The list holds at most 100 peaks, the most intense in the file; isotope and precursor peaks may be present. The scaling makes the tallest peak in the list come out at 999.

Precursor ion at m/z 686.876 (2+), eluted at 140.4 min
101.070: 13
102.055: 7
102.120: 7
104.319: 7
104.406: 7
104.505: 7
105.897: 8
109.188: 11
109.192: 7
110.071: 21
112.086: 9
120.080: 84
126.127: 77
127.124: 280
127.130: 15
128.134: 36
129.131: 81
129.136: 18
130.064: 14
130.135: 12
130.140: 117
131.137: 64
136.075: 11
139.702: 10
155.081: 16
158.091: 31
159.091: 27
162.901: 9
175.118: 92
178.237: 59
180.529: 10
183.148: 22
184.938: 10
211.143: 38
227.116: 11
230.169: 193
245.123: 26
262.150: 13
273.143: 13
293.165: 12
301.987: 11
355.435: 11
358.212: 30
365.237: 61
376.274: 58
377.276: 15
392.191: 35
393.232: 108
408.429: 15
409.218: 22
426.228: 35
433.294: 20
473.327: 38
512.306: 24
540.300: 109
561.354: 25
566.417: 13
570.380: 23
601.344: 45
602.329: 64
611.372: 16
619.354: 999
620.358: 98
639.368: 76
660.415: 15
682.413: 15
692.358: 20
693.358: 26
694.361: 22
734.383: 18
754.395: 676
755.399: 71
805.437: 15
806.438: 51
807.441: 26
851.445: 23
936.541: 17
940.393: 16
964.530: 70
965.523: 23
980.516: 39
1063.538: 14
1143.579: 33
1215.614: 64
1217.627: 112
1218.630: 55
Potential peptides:
* [+229.1629]-YFVDPLFSR | 0.99
PTMs: a TMT 6/10/11-plex tag on the N-terminus | Chemical formula: C64[13C]4H98N13[15N]O16 | Monoisotopic mass: 1371.7390 Da | Cleavages seen: 8 of 8 | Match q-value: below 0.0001 | Species: Felis catus
Assigned peaks: y1 at 175.12; y2 at 262.15; y3 at 409.22; y5 at 619.35; y6 at 734.38; y8 at 980.52; b1 at 393.23; b2 at 540.30; b3 at 639.37; b4 at 754.40; b5 at 851.45; b6 at 964.53; y1-NH3 at 158.09; y2-NH3 at 245.12; y3-NH3 at 392.19; y5-H2O at 601.34; y5-NH3 at 602.33; a1 at 365.24; a2 at 512.31; a3 at 611.37; a6 at 936.54; int. PL-CO at 183.15; int. PL at 211.14; int. PLF at 358.21; imm R-NH3 at 112.09; imm F at 120.08; imm Y at 136.08; cleaved tag at 230.17; tag reporter at 126.13; tag reporter at 127.12; tag reporter at 127.13; tag reporter at 128.13; tag reporter at 129.13; tag reporter at 129.14; tag reporter at 130.14; tag reporter at 130.14; tag reporter at 131.14; y5 isotope at 620.36; b4 isotope at 755.40

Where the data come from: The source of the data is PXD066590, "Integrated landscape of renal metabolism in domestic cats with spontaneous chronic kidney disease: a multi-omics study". The sample derives from Felis catus. Sample conditions: material: kidney cortex. Digestion was done with trypsin. The mass spectrometer used for acquisition was Orbitrap Fusion Lumos.